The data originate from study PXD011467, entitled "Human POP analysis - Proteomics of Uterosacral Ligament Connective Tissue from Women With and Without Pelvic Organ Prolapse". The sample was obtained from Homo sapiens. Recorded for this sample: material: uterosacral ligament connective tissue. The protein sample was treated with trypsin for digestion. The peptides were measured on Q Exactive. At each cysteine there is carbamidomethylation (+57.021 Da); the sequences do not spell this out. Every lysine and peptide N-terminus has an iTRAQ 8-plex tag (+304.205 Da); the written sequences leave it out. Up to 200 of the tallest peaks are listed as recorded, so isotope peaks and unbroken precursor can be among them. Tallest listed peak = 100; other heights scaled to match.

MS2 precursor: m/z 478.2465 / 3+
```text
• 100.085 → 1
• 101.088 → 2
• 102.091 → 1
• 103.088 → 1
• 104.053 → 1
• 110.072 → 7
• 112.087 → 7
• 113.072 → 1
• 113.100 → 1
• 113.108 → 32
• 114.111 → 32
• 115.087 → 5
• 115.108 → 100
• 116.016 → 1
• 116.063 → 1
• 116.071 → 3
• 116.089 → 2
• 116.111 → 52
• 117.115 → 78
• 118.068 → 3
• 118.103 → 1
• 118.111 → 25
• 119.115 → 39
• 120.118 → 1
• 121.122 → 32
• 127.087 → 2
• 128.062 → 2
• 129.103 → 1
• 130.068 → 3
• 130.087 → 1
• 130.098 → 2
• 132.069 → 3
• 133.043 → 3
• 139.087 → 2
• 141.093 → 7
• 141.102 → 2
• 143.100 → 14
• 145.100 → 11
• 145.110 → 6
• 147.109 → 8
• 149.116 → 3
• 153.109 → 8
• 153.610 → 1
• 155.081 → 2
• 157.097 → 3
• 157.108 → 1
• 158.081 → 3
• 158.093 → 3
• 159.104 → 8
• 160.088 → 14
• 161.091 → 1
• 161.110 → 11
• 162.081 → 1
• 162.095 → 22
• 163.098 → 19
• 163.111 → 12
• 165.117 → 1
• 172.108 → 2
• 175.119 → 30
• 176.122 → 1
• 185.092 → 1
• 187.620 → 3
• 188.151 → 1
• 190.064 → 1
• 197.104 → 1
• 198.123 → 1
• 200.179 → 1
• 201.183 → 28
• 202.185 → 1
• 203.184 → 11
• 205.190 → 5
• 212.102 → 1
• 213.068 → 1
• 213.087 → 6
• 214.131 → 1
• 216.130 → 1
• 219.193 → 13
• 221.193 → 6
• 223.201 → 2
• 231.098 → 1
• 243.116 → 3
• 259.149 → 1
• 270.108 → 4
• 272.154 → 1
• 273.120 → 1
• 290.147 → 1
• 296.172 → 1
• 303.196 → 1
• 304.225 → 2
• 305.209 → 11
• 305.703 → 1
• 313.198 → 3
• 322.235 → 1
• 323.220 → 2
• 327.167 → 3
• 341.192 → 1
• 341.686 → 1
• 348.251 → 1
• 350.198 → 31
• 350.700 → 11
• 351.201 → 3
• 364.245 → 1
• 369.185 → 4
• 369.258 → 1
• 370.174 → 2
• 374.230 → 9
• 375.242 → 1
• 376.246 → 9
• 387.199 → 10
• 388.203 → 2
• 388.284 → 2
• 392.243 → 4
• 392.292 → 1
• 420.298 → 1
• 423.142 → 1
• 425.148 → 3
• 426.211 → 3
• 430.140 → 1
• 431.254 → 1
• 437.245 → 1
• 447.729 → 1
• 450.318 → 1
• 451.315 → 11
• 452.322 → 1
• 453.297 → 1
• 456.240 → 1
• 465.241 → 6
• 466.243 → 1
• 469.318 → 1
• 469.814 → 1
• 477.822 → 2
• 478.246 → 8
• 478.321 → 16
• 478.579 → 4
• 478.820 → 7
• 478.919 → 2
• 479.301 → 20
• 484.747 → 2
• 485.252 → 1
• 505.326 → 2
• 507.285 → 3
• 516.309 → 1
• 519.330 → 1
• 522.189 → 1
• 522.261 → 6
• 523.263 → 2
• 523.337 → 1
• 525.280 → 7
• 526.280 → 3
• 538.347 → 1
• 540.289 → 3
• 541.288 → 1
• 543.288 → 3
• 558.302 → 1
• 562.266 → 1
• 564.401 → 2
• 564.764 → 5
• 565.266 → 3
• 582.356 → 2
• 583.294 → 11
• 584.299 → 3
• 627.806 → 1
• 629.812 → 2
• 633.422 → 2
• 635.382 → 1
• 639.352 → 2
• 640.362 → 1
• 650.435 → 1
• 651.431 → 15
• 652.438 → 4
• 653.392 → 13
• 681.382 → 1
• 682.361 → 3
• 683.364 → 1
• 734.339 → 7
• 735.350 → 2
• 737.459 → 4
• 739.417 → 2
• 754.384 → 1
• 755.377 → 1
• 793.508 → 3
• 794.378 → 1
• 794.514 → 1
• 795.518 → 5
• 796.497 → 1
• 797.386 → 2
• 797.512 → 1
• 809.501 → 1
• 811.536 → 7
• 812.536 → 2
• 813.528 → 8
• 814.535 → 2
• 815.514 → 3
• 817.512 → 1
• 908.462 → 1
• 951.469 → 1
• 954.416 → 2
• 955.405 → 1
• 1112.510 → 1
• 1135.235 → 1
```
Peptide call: CGPDVGRPDR - near certain, 98%
Intensity explained: 52%
Backbone bonds with an ion: 7 of 9
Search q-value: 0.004
From protein: Transgelin (TAGLN, Q01995)
Location: 38-47
Organism: Homo sapiens
Observed mass: 1431.718 Da
Peptide ends: one end was not made by the enzyme
Explained peaks:
* 112.087 = immonium R-NH3
* 113.108 = reporter
* 114.111 = reporter
* 115.108 = reporter
* 116.111 = reporter
* 117.115 = reporter
* 118.103 = reporter
* 118.111 = reporter
* 119.115 = reporter
* 120.118 = reporter
* 121.122 = reporter
* 133.043 = immonium C(cam)
* 157.108 = y1-H2O
* 158.093 = y1-NH3
* 175.119 = y1
* 176.122 = y1 13C
* 270.108 = int(GPD)
* 272.154 = y4++
* 273.120 = y2-NH3
* 290.147 = y2
* 313.198 = int(VGR)
* 341.192 = y6-H2O++
* 341.686 = y6-NH3++
* 350.198 = y6++
* 350.700 = y6++ 13C
* 351.201 = y6++ 13C2
* 369.185 = y3-H2O
* 370.174 = y3-NH3
* 387.199 = y3
* 388.203 = y3 13C
* 426.211 = int(GRPD)
* 437.245 = a1
* 447.729 = y8-NH3++
* 456.240 = y8++
* 465.241 = b1
* 466.243 = b1 13C
* 478.246 = parent+++
* 478.579 = parent+++ 13C
* 484.747 = y9++
* 485.252 = y9++ 13C
* 522.261 = b2
* 523.263 = b2 13C
* 525.280 = y4-H2O
* 526.280 = y4-H2O 13C
* 583.294 = y5-NH3
* 584.299 = y5-NH3 13C
* 629.812 = b9++
* 681.382 = y6-H2O
* 682.361 = y6-NH3
* 683.364 = y6-NH3 13C
* 734.339 = b4
* 797.386 = y7-NH3
* 951.469 = y9-NH3